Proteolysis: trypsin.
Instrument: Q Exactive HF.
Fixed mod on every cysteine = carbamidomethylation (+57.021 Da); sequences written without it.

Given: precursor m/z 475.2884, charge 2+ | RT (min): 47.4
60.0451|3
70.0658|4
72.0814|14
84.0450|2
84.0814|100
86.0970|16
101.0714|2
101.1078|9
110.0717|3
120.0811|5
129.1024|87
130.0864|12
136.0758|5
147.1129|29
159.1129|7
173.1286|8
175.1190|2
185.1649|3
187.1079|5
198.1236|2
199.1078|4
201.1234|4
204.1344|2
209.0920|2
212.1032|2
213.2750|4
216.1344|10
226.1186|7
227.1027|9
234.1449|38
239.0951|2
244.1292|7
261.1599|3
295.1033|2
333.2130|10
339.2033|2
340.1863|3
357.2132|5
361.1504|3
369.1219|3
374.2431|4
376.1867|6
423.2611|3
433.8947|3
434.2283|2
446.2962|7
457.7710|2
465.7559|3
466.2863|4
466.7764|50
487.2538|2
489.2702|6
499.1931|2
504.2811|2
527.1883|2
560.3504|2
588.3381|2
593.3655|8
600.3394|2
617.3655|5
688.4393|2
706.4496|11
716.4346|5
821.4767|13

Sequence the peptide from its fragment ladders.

Precursor record: m/z 475.2884 | charge 2+ | neutral mass 948.562 Da.

y ions: C-terminus first, starting mass water plus a proton (19.018):
y1 147.1129: +128.0951 = K
y2 234.1449: +87.0320 = S
y3 333.2130: +99.0681 = V
y4 446.2962: +113.0832 = L/I
y5 593.3655: +147.0693 = F
y6 706.4496: +113.0841 = L/I
y7 821.4767: +115.0271 = D
Subtracting the last y ion from MH+: 128.09 = K

Start at 1.007 (a proton) and follow the b series from the N-terminus:
b2 244.1292: +243.1219 = tentatively D + K, or R + S, order unknown
b3 357.2132: +113.0840 = L/I
b4 504.2811: +147.0679 = F
b5 617.3655: +113.0844 = L/I
b6 716.4346: +99.0691 = V
MH+ - H2O - last b ion: 215.12 = tentatively K + S, order unknown

Peptide: KDLFLVSK | calculated mass: 948.564 Da. The ladders do not distinguish L from I.

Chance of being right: 0.99
Peaks accounted for: 147.1129 (y1 +K), 234.1449 (y2 +S), 333.2130 (y3 +V), 446.2962 (y4 +L), 593.3655 (y5 +F), 706.4496 (y6 +L), 821.4767 (y7 +D), 244.1292 (b2 +KD), 357.2132 (b3 +L), 504.2811 (b4 +F), 617.3655 (b5 +L), 716.4346 (b6 +V), 129.1024 (y1-H2O), 130.0864 (y1-NH3), 688.4393 (y6-H2O), 226.1186 (b2-H2O), 227.1027 (b2-NH3), 339.2033 (b3-H2O), 340.1863 (b3-NH3), 487.2538 (b4-NH3), 600.3394 (b5-NH3), 101.1078 (a1), 216.1344 (a2), 466.2863 (p-H2O++), 466.7764 (p-NH3++), 159.1129 (VS-CO internal), 187.1079 (VS internal), 261.1599 (LF internal), 374.2431 (LFL internal), 376.1867 (DLF internal), 489.2702 (DLFL internal), 60.0451 (imm(S)), 72.0814 (imm(V)), 84.0814 (imm(K-NH3)), 86.0970 (imm(L/I)), 120.0811 (imm(F))